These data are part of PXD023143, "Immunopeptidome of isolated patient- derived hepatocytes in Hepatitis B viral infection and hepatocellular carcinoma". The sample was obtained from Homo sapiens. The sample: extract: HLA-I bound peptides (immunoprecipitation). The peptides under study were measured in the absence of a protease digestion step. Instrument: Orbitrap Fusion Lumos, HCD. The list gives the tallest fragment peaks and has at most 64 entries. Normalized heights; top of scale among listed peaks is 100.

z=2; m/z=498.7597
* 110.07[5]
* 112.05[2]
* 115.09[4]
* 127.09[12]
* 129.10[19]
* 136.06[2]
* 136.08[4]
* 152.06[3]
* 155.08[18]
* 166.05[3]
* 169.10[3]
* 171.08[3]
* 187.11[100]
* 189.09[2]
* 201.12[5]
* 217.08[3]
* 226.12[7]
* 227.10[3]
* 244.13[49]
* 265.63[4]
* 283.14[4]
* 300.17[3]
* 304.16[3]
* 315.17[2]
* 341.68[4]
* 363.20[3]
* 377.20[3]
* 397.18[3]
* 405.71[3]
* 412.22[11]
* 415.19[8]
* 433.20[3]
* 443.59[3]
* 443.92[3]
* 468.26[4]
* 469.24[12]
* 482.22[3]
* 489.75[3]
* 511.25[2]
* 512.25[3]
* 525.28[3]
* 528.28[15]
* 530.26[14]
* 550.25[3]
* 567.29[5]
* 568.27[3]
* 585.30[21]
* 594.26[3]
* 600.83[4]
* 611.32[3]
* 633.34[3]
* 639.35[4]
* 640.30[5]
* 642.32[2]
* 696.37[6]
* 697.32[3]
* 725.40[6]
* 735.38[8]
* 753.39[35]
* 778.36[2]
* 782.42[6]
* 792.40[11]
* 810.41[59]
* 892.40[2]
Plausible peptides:
#1 VSAGAAAPQPQ | 0.65
#2 AVSGAAAPAGPGA | 0.30
The evidence is split between these peptides.
Measured neutral mass: 995.505 Da
Explained peaks, taking the likeliest candidate:
187.11	b2
810.41	y9
244.13	y2
753.39	b9
528.28	b7
469.24	y4
735.38	b9-18
226.12	y2-18
725.40	a9
489.75	p-18^2+
611.32	y6
169.10	b2-18
227.10	y2-17
315.17	b4